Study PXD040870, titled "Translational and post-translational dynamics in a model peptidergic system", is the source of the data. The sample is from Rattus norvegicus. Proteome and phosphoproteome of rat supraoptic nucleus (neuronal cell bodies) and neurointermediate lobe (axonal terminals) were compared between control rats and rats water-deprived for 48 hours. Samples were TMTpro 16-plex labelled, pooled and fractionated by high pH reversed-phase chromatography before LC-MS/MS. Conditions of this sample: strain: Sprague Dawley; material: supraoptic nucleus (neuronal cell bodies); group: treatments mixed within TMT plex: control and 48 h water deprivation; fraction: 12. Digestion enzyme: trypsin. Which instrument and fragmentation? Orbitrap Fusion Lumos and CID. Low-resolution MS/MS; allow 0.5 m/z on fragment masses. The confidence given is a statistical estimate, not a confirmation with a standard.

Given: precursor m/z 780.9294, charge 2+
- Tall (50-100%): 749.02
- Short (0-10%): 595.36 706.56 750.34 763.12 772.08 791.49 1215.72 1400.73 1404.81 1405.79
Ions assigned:
- y3, 595.36
- y5, 791.49
Possible identities:
1) [+42.0106]-M[+15.9949]RPQQAPVSGK[+304.2071]	highly likely
Chemical formula: C60[13C]7H114N18[15N]2O20S
Calculated monoisotopic mass: 1559.8415 Da
Error: +1.8 ppm
Share of listed intensity explained: 3%
Backbone bonds with an ion: 2 of 10
Protein's organism: Rattus norvegicus
Observed mass: 1559.844 Da
Residues the ladder does not order: M1-A6, P7-V8, S9-K11